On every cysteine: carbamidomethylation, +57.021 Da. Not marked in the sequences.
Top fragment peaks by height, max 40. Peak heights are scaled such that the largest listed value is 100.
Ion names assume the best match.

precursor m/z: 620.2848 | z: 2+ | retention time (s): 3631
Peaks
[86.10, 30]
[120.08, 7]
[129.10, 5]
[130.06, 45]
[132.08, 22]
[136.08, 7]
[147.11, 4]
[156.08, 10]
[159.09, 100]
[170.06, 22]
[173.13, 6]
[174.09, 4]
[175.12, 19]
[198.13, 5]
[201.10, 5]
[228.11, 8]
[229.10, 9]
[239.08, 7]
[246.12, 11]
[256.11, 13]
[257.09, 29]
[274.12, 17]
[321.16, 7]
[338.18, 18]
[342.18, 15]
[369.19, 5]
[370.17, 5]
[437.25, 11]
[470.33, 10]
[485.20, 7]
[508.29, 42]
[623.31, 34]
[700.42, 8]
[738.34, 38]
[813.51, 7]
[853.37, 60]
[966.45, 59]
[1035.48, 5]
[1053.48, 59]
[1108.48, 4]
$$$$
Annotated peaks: 175.12 y1+ +R; 338.18 y2+ +Y; 437.25 y3+ +V; 508.29 y4+ +A; 623.31 y5+ +D; 738.34 y6+ +D; 853.37 y7+ +D; 966.45 y8+ +L; 1053.48 y9+ +S; 274.12 b2+ +WS; 321.16 y2-NH3+; 1035.48 y9-H2O+; 256.11 b2-H2O+; 369.19 b3-H2O+; 246.12 a2+; 86.10 L/I immonium; 136.08 Y immonium; 159.09 W immonium
First choice: WSLDDDAVYR
Posterior probability: 99%
Alternative assignments: none found
PTMs: none | Theoretical neutral mass: 1238.5568 Da | Precursor mass error: -1.4 ppm | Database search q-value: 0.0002 | Species: Segatella baroniae | Measured neutral mass: 1238.555 Da | Order taken from the database: none

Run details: The sample originates from Segatella baroniae B14. Recorded for this sample: strain: B14; material: cells; medium: M2-B. Protein cleavage by trypsin. The fragmentation method was HCD, and the measurements were made on Q Exactive HF.